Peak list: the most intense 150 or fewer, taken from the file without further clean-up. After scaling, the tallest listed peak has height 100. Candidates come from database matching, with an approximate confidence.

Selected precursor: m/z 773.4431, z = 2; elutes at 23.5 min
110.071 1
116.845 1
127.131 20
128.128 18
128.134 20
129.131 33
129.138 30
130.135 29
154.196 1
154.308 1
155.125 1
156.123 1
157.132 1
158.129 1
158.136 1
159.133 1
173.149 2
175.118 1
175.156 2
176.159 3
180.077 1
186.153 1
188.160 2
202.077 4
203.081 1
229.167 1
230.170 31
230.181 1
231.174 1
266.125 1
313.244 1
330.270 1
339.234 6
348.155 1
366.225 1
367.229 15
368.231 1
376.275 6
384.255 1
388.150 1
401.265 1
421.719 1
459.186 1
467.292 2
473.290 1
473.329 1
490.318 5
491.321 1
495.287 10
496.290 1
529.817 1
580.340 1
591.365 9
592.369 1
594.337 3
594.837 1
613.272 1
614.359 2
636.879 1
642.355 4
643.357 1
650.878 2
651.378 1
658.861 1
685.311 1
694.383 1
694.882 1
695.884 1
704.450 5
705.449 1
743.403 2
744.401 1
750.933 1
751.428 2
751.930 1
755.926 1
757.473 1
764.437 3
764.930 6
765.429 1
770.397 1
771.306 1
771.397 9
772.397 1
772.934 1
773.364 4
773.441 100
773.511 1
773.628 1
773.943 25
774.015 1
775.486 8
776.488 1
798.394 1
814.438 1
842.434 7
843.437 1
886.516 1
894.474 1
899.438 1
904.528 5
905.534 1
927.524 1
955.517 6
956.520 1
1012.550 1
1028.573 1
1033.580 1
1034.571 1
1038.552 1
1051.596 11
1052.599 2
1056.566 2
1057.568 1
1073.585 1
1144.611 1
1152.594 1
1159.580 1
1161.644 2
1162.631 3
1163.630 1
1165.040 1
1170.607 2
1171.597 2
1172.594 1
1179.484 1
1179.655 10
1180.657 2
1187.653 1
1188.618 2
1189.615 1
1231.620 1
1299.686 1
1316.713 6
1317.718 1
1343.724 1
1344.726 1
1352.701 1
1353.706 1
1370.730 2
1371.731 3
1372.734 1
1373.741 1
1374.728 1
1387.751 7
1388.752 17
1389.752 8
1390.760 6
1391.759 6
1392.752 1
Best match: [TMT6plex]-HQFEALTNK[TMT6plex], 0.99
Formula: C64[13C]8H114N16[15N]2O19; Calculated monoisotopic mass: 1544.8717 Da; Share of listed intensity explained: 80%; From protein: RNA polymerase sigma-54 factor (rpoN, A0A411DJT4); Location: 222-230
Fragment matches: 110.071 (immonium H), 127.131 (reporter ion), 128.128 (reporter ion), 128.134 (reporter ion), 129.131 (reporter ion), 129.138 (reporter ion), 130.135 (reporter ion), 230.170 (whole tag), 231.174 (whole tag iso1), 339.234 (a1), 348.155 (int(FEA)), 367.229 (b1), 368.231 (b1 iso1), 376.275 (y1), 421.719 (b5 2+), 467.292 (a2), 473.290 (y2-NH3), 490.318 (y2), 491.321 (y2 iso1), 495.287 (b2), 496.290 (b2 iso1), 591.365 (y3), 592.369 (y3 iso1), 614.359 (a3), 642.355 (b3), 643.357 (b3 iso1), 704.450 (y4), 705.449 (y4 iso1), 743.403 (a4), 744.401 (a4 iso1), 757.473 (y5-H2O), 764.437 (parent-H2O 2+), 764.930 (parent-NH3 2+), 765.429 (parent-NH3 2+ iso1), 771.397 (b4), 772.397 (b4 iso1), 773.441 (parent 2+), 773.943 (parent 2+ iso1), 775.486 (y5), 776.488 (y5 iso1), 814.438 (a5), 842.434 (b5), 843.437 (b5 iso1), 886.516 (y6-H2O), 904.528 (y6), 905.534 (y6 iso1), 927.524 (a6), 955.517 (b6), 956.520 (b6 iso1), 1028.573 (a7), 1033.580 (y7-H2O), 1038.552 (b7-H2O), 1051.596 (y7), 1052.599 (y7 iso1), 1056.566 (b7), 1057.568 (b7 iso1), 1152.594 (b8-H2O), 1161.644 (y8-H2O), 1162.631 (y8-NH3), 1163.630 (y8-NH3 iso1), 1170.607 (b8), 1179.655 (y8), 1180.657 (y8 iso1)

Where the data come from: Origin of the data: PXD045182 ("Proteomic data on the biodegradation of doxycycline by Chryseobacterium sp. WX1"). The sample derives from Chryseobacterium sp. P567. The digest was prepared with trypsin. Acquired on Orbitrap Exploris 480 with HCD.